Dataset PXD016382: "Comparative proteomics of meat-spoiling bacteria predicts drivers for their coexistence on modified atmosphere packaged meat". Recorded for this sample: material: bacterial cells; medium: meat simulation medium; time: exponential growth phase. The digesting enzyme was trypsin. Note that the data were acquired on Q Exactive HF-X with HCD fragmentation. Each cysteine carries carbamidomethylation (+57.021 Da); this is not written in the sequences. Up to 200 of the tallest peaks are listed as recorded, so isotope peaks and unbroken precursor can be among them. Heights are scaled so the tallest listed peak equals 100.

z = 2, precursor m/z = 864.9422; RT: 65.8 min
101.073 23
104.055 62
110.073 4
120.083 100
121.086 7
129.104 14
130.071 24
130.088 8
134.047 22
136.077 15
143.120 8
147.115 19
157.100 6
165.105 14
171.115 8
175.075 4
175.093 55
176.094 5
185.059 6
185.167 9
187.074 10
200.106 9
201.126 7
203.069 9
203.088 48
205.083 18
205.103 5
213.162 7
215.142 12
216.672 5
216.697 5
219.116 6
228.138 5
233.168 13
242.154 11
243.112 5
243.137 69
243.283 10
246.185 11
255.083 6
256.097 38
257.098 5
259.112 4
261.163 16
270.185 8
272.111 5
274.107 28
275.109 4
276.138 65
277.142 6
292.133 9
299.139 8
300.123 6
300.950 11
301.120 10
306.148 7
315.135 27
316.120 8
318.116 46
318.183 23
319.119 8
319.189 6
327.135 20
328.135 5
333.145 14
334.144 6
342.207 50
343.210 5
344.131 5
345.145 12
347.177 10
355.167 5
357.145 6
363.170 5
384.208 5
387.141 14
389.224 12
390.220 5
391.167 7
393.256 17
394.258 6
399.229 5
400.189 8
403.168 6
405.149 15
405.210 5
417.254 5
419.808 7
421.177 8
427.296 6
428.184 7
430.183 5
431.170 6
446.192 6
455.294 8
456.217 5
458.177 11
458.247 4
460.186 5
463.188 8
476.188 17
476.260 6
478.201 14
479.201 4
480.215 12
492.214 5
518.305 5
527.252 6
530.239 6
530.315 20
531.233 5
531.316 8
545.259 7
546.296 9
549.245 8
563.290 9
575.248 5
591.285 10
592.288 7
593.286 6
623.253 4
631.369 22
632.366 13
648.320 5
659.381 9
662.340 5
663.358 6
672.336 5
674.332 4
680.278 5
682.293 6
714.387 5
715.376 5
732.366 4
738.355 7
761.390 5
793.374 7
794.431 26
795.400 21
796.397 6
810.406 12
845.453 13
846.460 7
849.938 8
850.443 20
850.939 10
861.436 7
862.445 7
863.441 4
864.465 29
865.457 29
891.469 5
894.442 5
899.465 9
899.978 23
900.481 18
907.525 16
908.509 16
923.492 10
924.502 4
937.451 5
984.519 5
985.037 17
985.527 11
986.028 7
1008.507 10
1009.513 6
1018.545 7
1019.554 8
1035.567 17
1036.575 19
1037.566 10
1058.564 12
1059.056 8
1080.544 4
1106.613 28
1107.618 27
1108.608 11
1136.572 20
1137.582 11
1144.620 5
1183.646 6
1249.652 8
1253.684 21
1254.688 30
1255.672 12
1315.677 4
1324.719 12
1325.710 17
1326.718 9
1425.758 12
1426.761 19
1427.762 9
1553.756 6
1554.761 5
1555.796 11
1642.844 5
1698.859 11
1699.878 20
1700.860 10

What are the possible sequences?
1. IEVIGFGEYQIFQAD (near certain, 99%)

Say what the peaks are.
134.047: y1+, 205.083: y2+, 333.145: y3+, 480.215: y4+, 243.137: b2+, 342.207: b3+, 455.294: b4+, 659.381: b6+, 845.453: b8+, 1008.507: b9+, 1136.572: b10+, 1249.652: b11+, 187.074: y2-H2O+, 315.135: y3-H2O+, 316.120: y3-NH3+, 463.188: y4-NH3+, 215.142: a2+, 427.296: a4+, 270.185: int(VIG), 318.183: int(IGF), 334.144: int(FGE), 347.177: int(FQA), 389.224: int(QIF), 391.167: int(GFGE), 399.229: int(EVIG), 403.168: int(EYQ-H2O), 417.254: int(VIGF), 421.177: int(EYQ), 478.201: int(GEYQ), 101.073: Imm-Q, 120.083: Imm-F, 136.077: Imm-Y, 121.086: Imm-F isotope, 319.189: int(IGF) isotope, 343.210: b3+ isotope, 479.201: int(GEYQ) isotope, 846.460: b8+ isotope, 1009.513: b9+ isotope, 1137.582: b10+ isotope

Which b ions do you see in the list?
b2, b3, b4, b6, b8, b9, b10 and b11.

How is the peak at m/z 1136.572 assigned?
m/z 1136.572 is b10+: the first 10 residues (IEVIGFGEYQ), charge 1+.

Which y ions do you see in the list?
y1, y2, y3 and y4.

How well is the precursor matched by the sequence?
By calculation the m/z is 864.9276, which means an error of +16.9 ppm.